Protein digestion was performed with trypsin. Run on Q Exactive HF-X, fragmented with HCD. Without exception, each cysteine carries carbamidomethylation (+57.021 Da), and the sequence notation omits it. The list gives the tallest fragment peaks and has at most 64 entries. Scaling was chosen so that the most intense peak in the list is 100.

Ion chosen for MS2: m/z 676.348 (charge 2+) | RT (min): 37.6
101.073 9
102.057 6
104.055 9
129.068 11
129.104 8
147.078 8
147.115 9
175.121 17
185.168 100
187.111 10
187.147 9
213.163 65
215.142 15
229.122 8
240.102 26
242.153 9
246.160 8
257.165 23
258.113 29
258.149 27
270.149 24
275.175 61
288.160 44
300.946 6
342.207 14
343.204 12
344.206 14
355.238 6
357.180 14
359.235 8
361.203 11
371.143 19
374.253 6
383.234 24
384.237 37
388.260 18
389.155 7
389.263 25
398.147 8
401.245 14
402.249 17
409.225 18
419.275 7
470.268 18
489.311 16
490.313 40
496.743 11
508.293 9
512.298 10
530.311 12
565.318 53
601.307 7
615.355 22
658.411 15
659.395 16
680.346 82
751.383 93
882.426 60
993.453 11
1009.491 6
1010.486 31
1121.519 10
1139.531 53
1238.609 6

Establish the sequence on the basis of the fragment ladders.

The precursor, m/z 676.348 with charge state 2+, has neutral mass 1350.681 Da.

The y series is read from the C-terminus and starts from water plus a proton (19.018):
y1 175.121: +156.103 = R
y2 246.160: +71.039 = A
y3 409.225: +163.065 = Y
y4 508.293: +99.068 = V
y5 565.318: +57.025 = G
y6 680.346: +115.028 = perhaps D
y7 751.383: +71.037 = A
y8 882.426: +131.043 = M
y9 1010.486: +128.060 = Q
y10 1139.531: +129.045 = E
y11 1238.609: +99.078 = V
Final y -> MH+: 113.08 = L/I

Reading the b ions from the N-terminus, with a proton (1.007) as the start:
b2 213.163: +212.156 = a gap (could be L/I + V, in either order)
b3 342.207: +129.044 = E
b4 470.268: +128.061 = Q
b5 601.307: +131.039 = M

Combined: LVEQMA{115.028}GVYAR. These steps give only the mass of each gap. Any L could be I.

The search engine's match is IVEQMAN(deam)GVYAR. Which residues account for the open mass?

115.028 Da is N(deam), whose residues add up to 115.027.
Peptide mass: 1350.660 Da (calculated).

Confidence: confident, 99%
Marked peaks:
185.168 a2
751.383 y7
680.346 y6
213.163 b2
882.426 y8
1139.531 y10
565.318 y5
1010.486 y9
258.113 internal-EQ
240.102 internal-EQ-H2O
371.143 internal-EQM-H2O
409.225 y3
470.268 b4
175.121 y1
357.180 internal-VEQ
342.207 b3
993.453 y9-NH3
1121.519 y10-H2O
101.073 imm. Q
508.293 y4
104.055 imm. M
246.160 y2
229.122 internal-VE
601.307 b5
389.155 internal-EQM
102.057 imm. E
1238.609 y11